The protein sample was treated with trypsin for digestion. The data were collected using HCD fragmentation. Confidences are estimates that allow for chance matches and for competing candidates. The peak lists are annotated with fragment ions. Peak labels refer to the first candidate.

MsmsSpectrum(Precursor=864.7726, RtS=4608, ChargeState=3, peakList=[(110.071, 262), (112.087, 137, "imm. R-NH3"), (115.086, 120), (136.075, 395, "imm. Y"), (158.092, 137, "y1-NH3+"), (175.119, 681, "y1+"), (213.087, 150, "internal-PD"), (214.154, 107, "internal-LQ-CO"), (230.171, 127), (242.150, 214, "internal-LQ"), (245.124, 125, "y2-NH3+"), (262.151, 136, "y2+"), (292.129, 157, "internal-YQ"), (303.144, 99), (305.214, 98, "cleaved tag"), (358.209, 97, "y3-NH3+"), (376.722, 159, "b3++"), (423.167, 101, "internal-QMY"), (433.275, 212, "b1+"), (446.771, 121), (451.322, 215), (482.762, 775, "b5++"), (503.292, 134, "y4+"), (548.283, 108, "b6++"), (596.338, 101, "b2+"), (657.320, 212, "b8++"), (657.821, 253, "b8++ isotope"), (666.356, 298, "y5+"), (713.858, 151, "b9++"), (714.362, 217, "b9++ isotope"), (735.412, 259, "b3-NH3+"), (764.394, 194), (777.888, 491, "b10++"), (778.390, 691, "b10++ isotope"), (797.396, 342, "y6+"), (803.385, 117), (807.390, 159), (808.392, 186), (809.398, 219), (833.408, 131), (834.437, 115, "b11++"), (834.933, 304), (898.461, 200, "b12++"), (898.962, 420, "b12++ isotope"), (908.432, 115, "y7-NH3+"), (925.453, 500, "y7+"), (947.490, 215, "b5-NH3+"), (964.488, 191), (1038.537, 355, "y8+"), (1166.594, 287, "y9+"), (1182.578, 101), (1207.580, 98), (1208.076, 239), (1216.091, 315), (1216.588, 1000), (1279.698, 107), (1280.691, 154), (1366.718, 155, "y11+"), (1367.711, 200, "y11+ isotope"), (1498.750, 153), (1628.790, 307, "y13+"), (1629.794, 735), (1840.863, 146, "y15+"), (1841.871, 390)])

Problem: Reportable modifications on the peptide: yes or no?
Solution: Yes, the peptide bears a TMTpro tag on the N-terminus.

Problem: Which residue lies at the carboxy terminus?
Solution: That is arginine (R).

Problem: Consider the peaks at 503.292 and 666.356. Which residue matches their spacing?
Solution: A gap of 163.064 fits tyrosine (Y), residue mass 163.063.

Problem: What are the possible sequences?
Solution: [TMTpro]-QYRPDMMSLQIQMYQLSR
Estimated confidence: firm

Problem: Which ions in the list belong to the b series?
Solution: b1, b2, b3, b5, b6, b8, b9, b10, b11 and b12.

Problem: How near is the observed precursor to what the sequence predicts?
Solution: m/z (calc) = 864.7734; error = -0.9 ppm.

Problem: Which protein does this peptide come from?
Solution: TBC1 domain family member 4 (TBC1D4, O60343), residues 1043 to 1060.